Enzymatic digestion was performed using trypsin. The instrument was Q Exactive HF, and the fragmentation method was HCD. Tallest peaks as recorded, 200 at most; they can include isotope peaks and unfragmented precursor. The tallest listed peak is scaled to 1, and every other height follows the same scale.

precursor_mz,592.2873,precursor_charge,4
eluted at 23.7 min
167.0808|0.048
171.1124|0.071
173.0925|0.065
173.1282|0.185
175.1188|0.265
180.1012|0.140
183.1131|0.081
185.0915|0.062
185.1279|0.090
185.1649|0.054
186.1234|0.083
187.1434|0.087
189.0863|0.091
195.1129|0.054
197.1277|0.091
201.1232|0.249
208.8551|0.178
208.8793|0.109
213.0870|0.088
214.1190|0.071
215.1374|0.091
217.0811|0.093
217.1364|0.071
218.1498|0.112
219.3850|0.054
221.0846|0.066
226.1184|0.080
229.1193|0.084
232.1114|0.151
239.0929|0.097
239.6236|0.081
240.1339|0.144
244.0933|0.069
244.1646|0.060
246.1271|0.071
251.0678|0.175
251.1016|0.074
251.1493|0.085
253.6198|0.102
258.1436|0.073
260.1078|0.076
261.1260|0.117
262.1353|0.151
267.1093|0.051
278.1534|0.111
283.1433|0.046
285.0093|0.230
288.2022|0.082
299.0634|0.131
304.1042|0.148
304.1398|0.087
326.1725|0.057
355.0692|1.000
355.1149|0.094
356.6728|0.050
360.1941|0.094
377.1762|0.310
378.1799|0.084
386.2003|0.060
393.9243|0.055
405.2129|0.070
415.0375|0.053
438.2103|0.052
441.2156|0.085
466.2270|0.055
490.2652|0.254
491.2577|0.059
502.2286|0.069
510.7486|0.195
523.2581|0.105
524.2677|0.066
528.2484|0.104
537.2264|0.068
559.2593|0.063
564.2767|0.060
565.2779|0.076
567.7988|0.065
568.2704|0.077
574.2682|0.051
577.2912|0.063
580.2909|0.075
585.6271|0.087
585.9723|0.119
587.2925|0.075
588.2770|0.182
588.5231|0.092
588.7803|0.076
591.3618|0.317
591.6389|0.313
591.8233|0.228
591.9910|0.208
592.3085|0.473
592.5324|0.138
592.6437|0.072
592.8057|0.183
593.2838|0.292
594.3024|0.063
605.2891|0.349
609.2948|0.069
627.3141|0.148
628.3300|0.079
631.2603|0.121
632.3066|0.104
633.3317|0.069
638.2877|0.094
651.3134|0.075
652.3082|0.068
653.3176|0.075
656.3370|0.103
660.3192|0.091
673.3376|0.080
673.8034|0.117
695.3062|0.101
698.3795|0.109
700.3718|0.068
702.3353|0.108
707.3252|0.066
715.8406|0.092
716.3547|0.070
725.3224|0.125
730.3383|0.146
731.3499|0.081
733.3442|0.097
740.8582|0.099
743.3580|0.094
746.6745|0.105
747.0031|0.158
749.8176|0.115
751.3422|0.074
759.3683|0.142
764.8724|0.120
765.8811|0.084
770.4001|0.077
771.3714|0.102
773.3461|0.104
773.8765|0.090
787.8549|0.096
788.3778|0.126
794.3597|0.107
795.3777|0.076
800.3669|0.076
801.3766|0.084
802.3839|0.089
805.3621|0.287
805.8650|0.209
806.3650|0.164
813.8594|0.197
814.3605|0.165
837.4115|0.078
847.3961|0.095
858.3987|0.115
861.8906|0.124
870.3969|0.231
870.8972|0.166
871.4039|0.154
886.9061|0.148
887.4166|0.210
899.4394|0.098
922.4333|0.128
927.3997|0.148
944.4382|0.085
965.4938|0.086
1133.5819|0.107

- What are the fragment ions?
  y2 +MK 278.1534
y3 +Y 441.2156
y4 +S 528.2484
y5 +V 627.3141
y13++ 740.8582
y15++ +YE 886.9061
y16++ +A 922.4333
y20+++ 746.6745
b2 +KG 186.1234
b4 +EA 386.2003
b5 +H 523.2581
b5++ 262.1353
b6 +A 594.3024
b15++ 813.8594
b16++ +I 870.3969
y2-NH3 261.1260
b4-NH3++ 185.0915
b5-NH3++ 253.6198
b16-NH3++ 861.8906
y20+++ M+1 747.0031
b15++ M+1 814.3605
b16++ M+1 870.8972
b16++ M+2 871.4039

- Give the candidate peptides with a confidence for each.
  KGEAHAYEGPRDEEGIVSYMK - 90%

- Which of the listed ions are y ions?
  y2, y3, y4, y5, y13, y15, y16 and y20.

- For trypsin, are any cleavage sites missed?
  The number of missed sites is 2: after K1 and R11.